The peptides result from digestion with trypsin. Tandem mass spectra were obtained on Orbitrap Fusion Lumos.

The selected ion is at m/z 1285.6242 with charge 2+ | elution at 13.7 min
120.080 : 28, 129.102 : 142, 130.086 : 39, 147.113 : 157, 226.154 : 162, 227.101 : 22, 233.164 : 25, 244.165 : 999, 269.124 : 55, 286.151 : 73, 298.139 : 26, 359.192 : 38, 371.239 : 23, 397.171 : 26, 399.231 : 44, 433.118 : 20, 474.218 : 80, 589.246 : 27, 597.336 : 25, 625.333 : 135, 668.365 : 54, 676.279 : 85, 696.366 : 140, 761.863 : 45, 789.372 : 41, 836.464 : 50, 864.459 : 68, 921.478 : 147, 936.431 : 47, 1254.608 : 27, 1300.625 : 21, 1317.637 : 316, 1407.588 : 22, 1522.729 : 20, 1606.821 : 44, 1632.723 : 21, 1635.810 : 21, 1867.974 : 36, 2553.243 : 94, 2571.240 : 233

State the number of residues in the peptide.
The peptide is 24 residues long.

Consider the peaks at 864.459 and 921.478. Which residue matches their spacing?
For a gap of 57.019, the match is glycine (G), with residue mass 57.021.

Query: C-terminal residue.
Lysine, K.

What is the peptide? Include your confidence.
ERIPEAPAGPPSDFGLFLSDDDPK
Est. probability: 99%

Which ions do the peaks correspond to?
244.165 [y2]; 1317.637 [b13]; 226.154 [y2-H2O]; 147.113 [y1]; 921.478 [b9]; 129.102 [y1-H2O]; 696.366 [b6]; 625.333 [b5]; 676.279 [y6]; 474.218 [y4]; 286.151 [b2]; 864.459 [b8]; 269.124 [b2-NH3]; 836.464 [a8]; 936.431 [y8]; 399.231 [b3]; 130.086 [y1-NH3]; 359.192 [y3]; 120.080 [F immonium]; 589.246 [y5]; 298.139 [internal PEA]; 397.171 [internal PPSD]; 597.336 [a5]; 371.239 [a3]; 227.101 [internal PE]; 1300.625 [b13-NH3]; 433.118 [internal SDDD]

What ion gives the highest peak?
The peak at m/z 244.165 is the ion y2, which here means the last 2 residues (PK), charge 1+.

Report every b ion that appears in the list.
b2, b3, b5, b6, b8, b9 and b13.